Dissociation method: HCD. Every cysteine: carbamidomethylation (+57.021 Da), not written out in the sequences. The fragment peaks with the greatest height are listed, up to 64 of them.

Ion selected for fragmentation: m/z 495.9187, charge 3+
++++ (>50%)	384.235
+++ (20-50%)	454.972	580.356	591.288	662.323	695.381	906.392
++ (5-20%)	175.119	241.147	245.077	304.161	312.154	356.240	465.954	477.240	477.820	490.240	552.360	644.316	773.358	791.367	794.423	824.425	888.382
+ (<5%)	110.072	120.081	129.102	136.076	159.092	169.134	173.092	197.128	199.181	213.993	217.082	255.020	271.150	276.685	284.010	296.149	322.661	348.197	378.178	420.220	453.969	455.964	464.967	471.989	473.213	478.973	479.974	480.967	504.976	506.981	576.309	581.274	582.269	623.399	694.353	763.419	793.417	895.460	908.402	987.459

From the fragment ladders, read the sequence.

The precursor, m/z 495.9187 with charge state 3+, has neutral mass 1484.734 Da.

y fragments, read from the C-terminus, starting with one water and one proton (19.018):
y1 175.119: +156.101 = R
y2 304.161: +129.042 = E
y3 490.240: +186.079 = W
y4 591.288: +101.048 = T
y5 662.323: +71.035 = A
y6 791.367: +129.044 = E
y7 906.392: +115.025 = D
Remainder from the last y ion to MH+: 579.35 = residues not identified by this step

b series, N-terminal end first, starting from the mass of a proton (1.007):
b 271.150: +270.143 = possibly N + R
b 384.235: +113.085 = L/I
b 580.356: +196.121 = possibly P + V
b 695.381: +115.025 = D
b 824.425: +129.044 = E
b 895.460: +71.035 = A

That gives [270.143 Da]L[196.121 Da]DEATWER; these steps do not settle the rest. I and L are not distinguished.

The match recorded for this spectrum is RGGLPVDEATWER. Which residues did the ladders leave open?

The gap of 270.143 is RGG, calculated 270.144.
The gap of 196.121 is PV, calculated 196.121.
Its calculated mass is 1484.737 Da, and the precursor gives 1484.734.

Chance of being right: 99%
Explained peaks: 384.24 b_4; 591.29 y_4; 695.38 b_7; 906.39 y_7; 662.32 y_5; 580.36 b_6; 490.24 y_3; 356.24 a_4; 552.36 a_6; 241.15 b_5++; 824.43 b_8; 245.08 internal DE; 175.12 y_1; 791.37 y_6; 888.38 y_7-H2O; 312.15 internal PVD; 304.16 y_2; 773.36 y_6-H2O; 644.32 y_5-H2O; 159.09 imm. W; 217.08 internal DE-CO; 197.13 internal PV; 296.15 y_4++; 169.13 internal PV-CO; 895.46 b_9; 322.66 y_5-H2O++; 271.15 b_3; 348.20 b_7++; 173.09 internal AT; 473.21 y_3-NH3; 987.46 y_8-H2O